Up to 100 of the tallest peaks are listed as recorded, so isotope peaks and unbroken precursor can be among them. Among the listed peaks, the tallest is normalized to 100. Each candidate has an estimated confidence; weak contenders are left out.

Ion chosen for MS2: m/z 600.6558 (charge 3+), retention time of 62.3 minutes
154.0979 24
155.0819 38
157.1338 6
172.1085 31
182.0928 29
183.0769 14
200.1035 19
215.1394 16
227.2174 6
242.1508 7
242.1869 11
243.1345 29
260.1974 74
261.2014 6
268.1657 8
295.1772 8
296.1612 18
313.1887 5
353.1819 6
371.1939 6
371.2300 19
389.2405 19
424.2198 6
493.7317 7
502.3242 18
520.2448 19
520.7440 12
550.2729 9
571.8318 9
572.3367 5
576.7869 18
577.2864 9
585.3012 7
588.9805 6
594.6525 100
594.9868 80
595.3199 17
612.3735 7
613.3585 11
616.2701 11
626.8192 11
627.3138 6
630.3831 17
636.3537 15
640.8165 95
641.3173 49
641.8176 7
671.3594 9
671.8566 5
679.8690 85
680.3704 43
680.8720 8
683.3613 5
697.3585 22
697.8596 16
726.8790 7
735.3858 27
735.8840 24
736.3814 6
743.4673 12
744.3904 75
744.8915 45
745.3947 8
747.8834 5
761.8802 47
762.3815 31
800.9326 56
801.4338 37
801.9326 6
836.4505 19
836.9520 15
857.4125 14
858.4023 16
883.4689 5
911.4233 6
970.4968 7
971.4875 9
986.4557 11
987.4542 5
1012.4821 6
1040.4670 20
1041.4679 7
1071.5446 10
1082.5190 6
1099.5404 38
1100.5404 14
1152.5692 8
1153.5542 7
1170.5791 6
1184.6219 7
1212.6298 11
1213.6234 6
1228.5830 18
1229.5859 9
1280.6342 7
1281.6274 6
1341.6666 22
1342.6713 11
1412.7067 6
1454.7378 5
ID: QALESERNELQIELK [99%]
Mods: none
Elemental formula: C76H130N22O28
Precursor mass error: +1.7 ppm
Intensity explained: 79%
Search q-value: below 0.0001
Source protein: Myosin-9a isoform X1 (myh9a, A0A8M2BD16)
Species: Danio rerio
Residues the ladder does not order: R7-E9, L14-K15
Assignments:
172.1085: a2
182.0928: b2-H2O
183.0769: b2-NH3
200.1035: b2
215.1394: int. LE-CO
242.1508: int. LQ
242.1869: y2-H2O
243.1345: int. LE
260.1974: y2
261.2014: y2 13C
295.1772: b3-H2O
296.1612: b3-NH3
313.1887: b3
353.1819: int. ELQ-H2O
371.1939: int. ELQ
371.2300: y3-H2O
389.2405: y3
424.2198: b4-H2O
502.3242: y4
520.2448: b9-H2O^2
520.7440: b9-H2O^2 13C
571.8318: y9^2
572.3367: y9^2 13C
576.7869: b10-H2O^2
577.2864: b10-H2O^2 13C
594.6525: p-H2O^3
594.9868: p-H2O^3 13C
595.3199: p-H2O^3 13C2
612.3735: y5-H2O
613.3585: y5-NH3
630.3831: y5
636.3537: y10^2
640.8165: b11-H2O^2
641.3173: b11-H2O^2 13C
641.8176: b11-H2O^2 13C2
671.3594: y11-NH3^2
671.8566: y11-NH3^2 13C
679.8690: y11^2
680.3704: y11^2 13C
680.8720: y11^2 13C2
697.3585: b12-H2O^2
697.8596: b12-H2O^2 13C
735.3858: y12-H2O^2
735.8840: y12-H2O^2 13C
736.3814: y12-H2O^2 13C2
743.4673: y6
744.3904: y12^2
744.8915: y12^2 13C
745.3947: y12^2 13C2
761.8802: b13-H2O^2
762.3815: b13-H2O^2 13C
800.9326: y13^2
801.4338: y13^2 13C
801.9326: y13^2 13C2
836.4505: y14^2
836.9520: y14^2 13C
911.4233: b8-NH3
1040.4670: b9-NH3
1041.4679: b9-NH3 13C
1152.5692: b10-H2O
1153.5542: b10-NH3
1170.5791: b10
1280.6342: b11-H2O
1281.6274: b11-H2O 13C

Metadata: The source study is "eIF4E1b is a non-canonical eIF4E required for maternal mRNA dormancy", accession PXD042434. The sample was taken from Danio rerio. The peptides come from proteins digested with trypsin. The experiment used HCD for fragmentation.